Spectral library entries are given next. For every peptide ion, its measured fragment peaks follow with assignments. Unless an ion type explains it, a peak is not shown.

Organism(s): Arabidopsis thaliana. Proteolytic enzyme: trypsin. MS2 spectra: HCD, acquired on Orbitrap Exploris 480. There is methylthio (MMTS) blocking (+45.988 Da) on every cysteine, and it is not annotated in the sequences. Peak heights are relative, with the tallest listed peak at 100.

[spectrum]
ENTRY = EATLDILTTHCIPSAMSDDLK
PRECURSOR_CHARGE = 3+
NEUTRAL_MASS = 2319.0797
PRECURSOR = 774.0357
idx	Ion m/z	Intensity	ion
1	129.103	10	y1-H2O+
2	147.113	15	y1+
3	173.093	31	a2+
4	183.077	16	b2-H2O+
5	187.145	20	internal TL-CO
6	201.087	17	b2+
7	201.124	8	internal LD-CO
8	215.140	10	internal TL
9	229.119	9	internal LD
10	256.130	9	internal PSA
11	260.198	22	y2+
12	284.125	23	b3-H2O+
13	302.135	11	b3+
14	330.166	21	internal TLD
15	369.214	11	internal IPSA
16	482.226	8	y9++
17	512.236	21	b5-H2O+
18	577.284	14	y5+
19	681.797	12	y12++
20	708.325	9	y6+
21	779.361	11	y7+
22	839.387	15	y15++
23	866.395	14	y8+
24	895.929	8	y16++
25	945.437	11	y9-H2O+
26	953.443	23	y17++
27	963.447	100	y9+
28	1076.535	13	y10+
29	1225.528	18	y11+
30	1362.585	10	y12+
Confidence in the match: firm, 99%

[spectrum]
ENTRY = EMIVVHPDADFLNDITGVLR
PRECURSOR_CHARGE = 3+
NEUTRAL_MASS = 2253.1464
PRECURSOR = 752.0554
idx	Ion m/z	Intensity	ion
1	120.081	68	F immonium
2	175.119	17	y1+
3	230.078	7	internal ND
4	233.096	28	a2+
5	237.135	9	internal VH
6	261.091	17	b2+
7	271.177	7	y2-NH3+
8	336.204	6	internal VVH
9	343.163	9	internal LND
10	374.176	9	b3+
11	444.293	33	y4+
12	545.342	100	y5+
13	658.426	36	y6+
14	691.364	8	b6-H2O+
15	709.370	14	b6+
16	773.453	33	y7+
17	870.474	13	y8-NH3+
18	887.498	67	y8+
19	1000.583	11	y9+
20	1089.507	34	b10-H2O+
21	1107.513	19	b10+
22	1236.572	26	b11-H2O+
23	1254.585	23	b11+
24	1545.790	20	y14+
25	1596.732	6	b14+
Confidence in the match: firm, 99%